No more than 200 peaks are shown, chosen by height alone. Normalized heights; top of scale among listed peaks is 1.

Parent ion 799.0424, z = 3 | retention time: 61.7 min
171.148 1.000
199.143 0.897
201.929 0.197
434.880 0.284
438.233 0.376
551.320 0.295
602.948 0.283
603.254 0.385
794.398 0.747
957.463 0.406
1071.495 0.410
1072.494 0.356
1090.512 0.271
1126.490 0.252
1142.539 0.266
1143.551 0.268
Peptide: VVFSGENVEEYANYNELYQK (high, 90%)
Formula: C108H155N25O37; Calculated monoisotopic mass: 2394.1016 Da; Cleavages seen: 8 of 19; Protein match: Nucleolar pre-ribosomal-associated protein 1 (URB1, P34241); Neutral mass: 2394.105 Da
Interpreted peaks:
- 438.233: y3
- 551.320: y4
- 794.398: y6
- 957.463: y7
- 1071.495: y8
- 1142.539: y9
- 199.143: b2
- 1090.512: b10
- 171.148: a2
- 1072.494: y8 iso1
- 1143.551: y9 iso1

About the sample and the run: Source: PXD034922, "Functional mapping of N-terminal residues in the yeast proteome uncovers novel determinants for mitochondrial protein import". Sample: Saccharomyces cerevisiae. Sample details: strain: BY4741; material: cells; genotype: wild type (untagged); treatment: untagged control; extract: IgG affinity purification of translating ribosomes (sel-TRAP). Digestion: trypsin. Fragmentation was carried out by HCD, with Q Exactive as the instrument.